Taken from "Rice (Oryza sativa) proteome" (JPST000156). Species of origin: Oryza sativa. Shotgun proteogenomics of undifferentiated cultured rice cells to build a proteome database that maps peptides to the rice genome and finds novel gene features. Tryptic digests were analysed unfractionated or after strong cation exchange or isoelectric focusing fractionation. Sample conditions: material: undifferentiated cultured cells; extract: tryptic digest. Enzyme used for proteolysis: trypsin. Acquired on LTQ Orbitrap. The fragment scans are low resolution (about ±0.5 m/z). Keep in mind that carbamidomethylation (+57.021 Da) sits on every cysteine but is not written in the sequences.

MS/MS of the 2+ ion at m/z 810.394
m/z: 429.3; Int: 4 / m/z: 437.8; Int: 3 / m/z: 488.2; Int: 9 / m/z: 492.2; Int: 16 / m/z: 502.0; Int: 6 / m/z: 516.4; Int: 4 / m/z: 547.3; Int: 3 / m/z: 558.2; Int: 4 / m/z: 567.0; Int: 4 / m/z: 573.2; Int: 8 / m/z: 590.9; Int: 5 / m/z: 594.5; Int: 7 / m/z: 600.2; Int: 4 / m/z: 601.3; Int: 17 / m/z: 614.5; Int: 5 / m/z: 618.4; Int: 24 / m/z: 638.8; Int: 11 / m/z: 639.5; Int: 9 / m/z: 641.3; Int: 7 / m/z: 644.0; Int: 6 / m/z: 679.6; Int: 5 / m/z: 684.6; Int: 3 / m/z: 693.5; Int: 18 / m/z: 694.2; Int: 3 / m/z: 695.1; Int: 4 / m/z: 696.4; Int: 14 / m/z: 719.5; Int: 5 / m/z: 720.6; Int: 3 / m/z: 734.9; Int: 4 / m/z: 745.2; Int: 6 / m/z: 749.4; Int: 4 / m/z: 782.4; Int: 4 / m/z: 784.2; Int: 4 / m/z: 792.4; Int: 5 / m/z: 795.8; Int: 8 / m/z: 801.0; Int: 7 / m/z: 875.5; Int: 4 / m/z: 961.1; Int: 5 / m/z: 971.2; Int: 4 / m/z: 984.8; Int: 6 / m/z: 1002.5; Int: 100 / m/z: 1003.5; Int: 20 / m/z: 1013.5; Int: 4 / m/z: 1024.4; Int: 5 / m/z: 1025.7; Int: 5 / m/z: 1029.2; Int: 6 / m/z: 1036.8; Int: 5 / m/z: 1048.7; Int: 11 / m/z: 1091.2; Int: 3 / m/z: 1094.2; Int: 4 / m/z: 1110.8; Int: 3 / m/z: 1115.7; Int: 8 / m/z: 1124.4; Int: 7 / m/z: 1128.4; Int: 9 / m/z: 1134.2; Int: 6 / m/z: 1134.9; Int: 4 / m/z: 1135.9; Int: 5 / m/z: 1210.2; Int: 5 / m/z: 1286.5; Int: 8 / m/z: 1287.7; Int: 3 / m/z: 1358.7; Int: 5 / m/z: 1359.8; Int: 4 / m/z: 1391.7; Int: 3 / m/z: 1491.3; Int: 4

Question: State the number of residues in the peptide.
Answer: 14 amino acid residues.

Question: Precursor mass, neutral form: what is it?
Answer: With 1.00728 as the proton mass, (m/z − 1.00728) × 2 = 1618.773 Da.

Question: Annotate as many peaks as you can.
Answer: 492.2 y4, 719.5 y6, 1002.5 y8, 1286.5 y11, 644.0 y11^2+, 693.5 y12^2+, 618.4 b6, 1128.4 b10, 1358.7 b12, 573.2 y5-18, 488.2 b5-17, 600.2 b6-18, 601.3 b6-17, 720.6 y6 isotope, 1003.5 y8 isotope, 1287.7 y11 isotope, 1359.8 b12 isotope

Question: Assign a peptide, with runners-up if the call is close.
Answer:
1. AYVGNLPWQVDDSR (0.99)

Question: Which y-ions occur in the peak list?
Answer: y4, y6, y8, y11 and y12.

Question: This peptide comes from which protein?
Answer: Nucleic acid-binding protein (OJ1150_A11.19-2, A0A8J8XUS7), residues 223 to 236 (not unique: other genes encoding it, 1).